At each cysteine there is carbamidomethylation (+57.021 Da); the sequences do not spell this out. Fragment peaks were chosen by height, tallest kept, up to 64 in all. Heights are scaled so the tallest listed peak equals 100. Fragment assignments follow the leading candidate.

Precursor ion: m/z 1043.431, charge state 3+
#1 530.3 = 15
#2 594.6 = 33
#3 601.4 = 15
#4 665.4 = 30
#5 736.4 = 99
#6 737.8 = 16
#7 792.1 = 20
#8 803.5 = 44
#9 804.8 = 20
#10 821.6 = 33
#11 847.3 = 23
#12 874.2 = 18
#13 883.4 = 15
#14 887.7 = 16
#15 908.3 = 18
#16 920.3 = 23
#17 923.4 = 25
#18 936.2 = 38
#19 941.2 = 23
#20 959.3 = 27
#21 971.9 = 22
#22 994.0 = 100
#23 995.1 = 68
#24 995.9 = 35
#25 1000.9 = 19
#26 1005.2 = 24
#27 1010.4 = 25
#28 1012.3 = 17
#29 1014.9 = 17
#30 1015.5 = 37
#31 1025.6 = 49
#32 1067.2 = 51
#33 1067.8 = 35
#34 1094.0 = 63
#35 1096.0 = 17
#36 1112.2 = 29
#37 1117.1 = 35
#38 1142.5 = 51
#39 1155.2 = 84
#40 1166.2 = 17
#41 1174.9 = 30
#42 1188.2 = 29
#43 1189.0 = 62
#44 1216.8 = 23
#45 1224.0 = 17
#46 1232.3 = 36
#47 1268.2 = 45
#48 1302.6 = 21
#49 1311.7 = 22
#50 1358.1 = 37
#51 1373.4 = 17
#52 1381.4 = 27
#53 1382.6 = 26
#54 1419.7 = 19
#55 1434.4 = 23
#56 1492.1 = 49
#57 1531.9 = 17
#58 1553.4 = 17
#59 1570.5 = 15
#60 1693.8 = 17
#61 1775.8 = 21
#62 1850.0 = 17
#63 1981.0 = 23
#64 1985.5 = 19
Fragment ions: no ion series assigned
Proposed peptide: no reliable match

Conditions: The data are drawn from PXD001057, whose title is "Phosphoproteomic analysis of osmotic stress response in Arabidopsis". The sample originates from Arabidopsis thaliana. Conditions of this sample: strain: Columbia-0; genotype: wild type; time: 10 d growth, 5 min treatment; medium: modified Murashige and Skoog liquid medium with 1% sucrose; extract: soluble fraction, phosphopeptides enriched by TiO2; fraction: SCX fraction 4. What were the spectra measured on? LTQ Orbitrap. The fragment scans are low resolution (about ±0.5 m/z).